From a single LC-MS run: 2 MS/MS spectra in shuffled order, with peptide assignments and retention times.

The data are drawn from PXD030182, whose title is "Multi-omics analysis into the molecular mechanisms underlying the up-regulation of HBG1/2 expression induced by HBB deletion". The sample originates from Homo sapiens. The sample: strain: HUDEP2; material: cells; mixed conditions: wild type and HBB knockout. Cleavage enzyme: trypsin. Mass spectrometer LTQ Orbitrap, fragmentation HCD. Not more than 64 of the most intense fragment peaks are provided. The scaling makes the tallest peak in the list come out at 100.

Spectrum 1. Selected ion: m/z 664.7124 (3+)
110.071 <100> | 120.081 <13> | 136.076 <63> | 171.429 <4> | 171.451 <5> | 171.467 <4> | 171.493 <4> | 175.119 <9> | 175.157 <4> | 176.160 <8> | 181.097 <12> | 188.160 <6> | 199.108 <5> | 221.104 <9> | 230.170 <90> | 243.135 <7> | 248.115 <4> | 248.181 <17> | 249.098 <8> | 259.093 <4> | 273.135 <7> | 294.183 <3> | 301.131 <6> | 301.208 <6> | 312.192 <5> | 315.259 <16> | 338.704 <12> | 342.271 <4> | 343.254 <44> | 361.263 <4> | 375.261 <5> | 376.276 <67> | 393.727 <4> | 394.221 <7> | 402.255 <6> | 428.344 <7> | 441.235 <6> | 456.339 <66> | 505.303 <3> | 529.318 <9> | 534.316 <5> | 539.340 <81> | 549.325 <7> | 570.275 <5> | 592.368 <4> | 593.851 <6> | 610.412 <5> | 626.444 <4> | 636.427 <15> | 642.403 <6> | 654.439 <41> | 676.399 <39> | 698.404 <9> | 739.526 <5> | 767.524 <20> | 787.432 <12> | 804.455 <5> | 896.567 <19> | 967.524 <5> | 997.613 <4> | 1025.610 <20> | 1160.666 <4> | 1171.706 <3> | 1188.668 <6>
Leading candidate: (+229.16)-IIPTLEEYQHYK(+229.16) (99%)
Fragment annotation:
110.071 <100> [Imm-H] | 120.081 <13> [?] | 136.076 <63> [Imm-Y] | 171.429 <4> [?] | 171.451 <5> [?] | 171.467 <4> [?] | 171.493 <4> [?] | 175.119 <9> [?] | 175.157 <4> [?] | 176.160 <8> [?] | 181.097 <12> [internal-PT-H2O] | 188.160 <6> [?] | 199.108 <5> [internal-PT] | 221.104 <9> [?] | 230.170 <90> [intact tag] | 243.135 <7> [internal-LE] | 248.115 <4> [?] | 248.181 <17> [?] | 249.098 <8> [?] | 259.093 <4> [internal-EE] | 273.135 <7> [internal-HY-CO] | 294.183 <3> [internal-IPT-H2O] | 301.131 <6> [internal-HY] | 301.208 <6> [?] | 312.192 <5> [internal-IPT] | 315.259 <16> [a1] | 338.704 <12> [y3²⁺] | 342.271 <4> [?] | 343.254 <44> [b1] | 361.263 <4> [?] | 375.261 <5> [?] | 376.276 <67> [y1] | 393.727 <4> [?] | 394.221 <7> [y4-NH3²⁺] | 402.255 <6> [?] | 428.344 <7> [a2] | 441.235 <6> [internal-PTLE] | 456.339 <66> [b2] | 505.303 <3> [?] | 529.318 <9> [?] | 534.316 <5> [?] | 539.340 <81> [y2] | 549.325 <7> [?] | 570.275 <5> [internal-PTLEE] | 592.368 <4> [?] | 593.851 <6> [?] | 610.412 <5> [?] | 626.444 <4> [a4] | 636.427 <15> [b4-H2O] | 642.403 <6> [?] | 654.439 <41> [b4] | 676.399 <39> [y3] | 698.404 <9> [?] | 739.526 <5> [a5] | 767.524 <20> [b5] | 787.432 <12> [y4-NH3] | 804.455 <5> [y4] | 896.567 <19> [b6] | 967.524 <5> [y5] | 997.613 <4> [a7] | 1025.610 <20> [b7] | 1160.666 <4> [?] | 1171.706 <3> [?] | 1188.668 <6> [b8]
Elution time: 96.4 minutes

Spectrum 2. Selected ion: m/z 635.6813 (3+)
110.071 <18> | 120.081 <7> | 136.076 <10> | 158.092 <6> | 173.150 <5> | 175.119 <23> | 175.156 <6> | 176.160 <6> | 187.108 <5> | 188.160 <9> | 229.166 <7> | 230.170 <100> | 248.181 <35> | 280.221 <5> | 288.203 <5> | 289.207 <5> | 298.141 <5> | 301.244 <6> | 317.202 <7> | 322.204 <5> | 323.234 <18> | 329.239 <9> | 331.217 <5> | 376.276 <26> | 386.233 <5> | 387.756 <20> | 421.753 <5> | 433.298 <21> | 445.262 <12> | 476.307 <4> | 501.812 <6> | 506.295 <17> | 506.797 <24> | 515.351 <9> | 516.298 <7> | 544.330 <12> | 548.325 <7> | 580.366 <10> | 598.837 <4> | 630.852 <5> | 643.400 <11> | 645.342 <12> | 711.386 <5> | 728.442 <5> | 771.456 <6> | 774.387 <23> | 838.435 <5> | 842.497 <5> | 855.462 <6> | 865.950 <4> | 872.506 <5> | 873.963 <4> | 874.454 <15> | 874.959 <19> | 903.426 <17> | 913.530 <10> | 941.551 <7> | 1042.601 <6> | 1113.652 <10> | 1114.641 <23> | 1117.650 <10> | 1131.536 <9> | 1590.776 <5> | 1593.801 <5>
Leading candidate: (+229.16)-SQAEEEIDEIRK(+229.16) (99%)
Fragment annotation:
110.071 <18> [?] | 120.081 <7> [?] | 136.076 <10> [?] | 158.092 <6> [?] | 173.150 <5> [?] | 175.119 <23> [?] | 175.156 <6> [?] | 176.160 <6> [?] | 187.108 <5> [?] | 188.160 <9> [?] | 229.166 <7> [?] | 230.170 <100> [intact tag] | 248.181 <35> [?] | 280.221 <5> [?] | 288.203 <5> [?] | 289.207 <5> [a1] | 298.141 <5> [?] | 301.244 <6> [?] | 317.202 <7> [b1] | 322.204 <5> [?] | 323.234 <18> [y3²⁺] | 329.239 <9> [?] | 331.217 <5> [?] | 376.276 <26> [y1] | 386.233 <5> [?] | 387.756 <20> [y4²⁺] | 421.753 <5> [?] | 433.298 <21> [?] | 445.262 <12> [b2] | 476.307 <4> [?] | 501.812 <6> [y6²⁺] | 506.295 <17> [?] | 506.797 <24> [?] | 515.351 <9> [y2-NH3] | 516.298 <7> [b3] | 544.330 <12> [?] | 548.325 <7> [?] | 580.366 <10> [?] | 598.837 <4> [?] | 630.852 <5> [y8²⁺] | 643.400 <11> [?] | 645.342 <12> [b4] | 711.386 <5> [?] | 728.442 <5> [?] | 771.456 <6> [?] | 774.387 <23> [b5] | 838.435 <5> [?] | 842.497 <5> [?] | 855.462 <6> [?] | 865.950 <4> [?] | 872.506 <5> [y5-NH3] | 873.963 <4> [?] | 874.454 <15> [?] | 874.959 <19> [?] | 903.426 <17> [b6] | 913.530 <10> [?] | 941.551 <7> [?] | 1042.601 <6> [?] | 1113.652 <10> [y7-H2O] | 1114.641 <23> [y7-NH3] | 1117.650 <10> [?] | 1131.536 <9> [b8] | 1590.776 <5> [?] | 1593.801 <5> [?]
Elution time: 62.6 minutes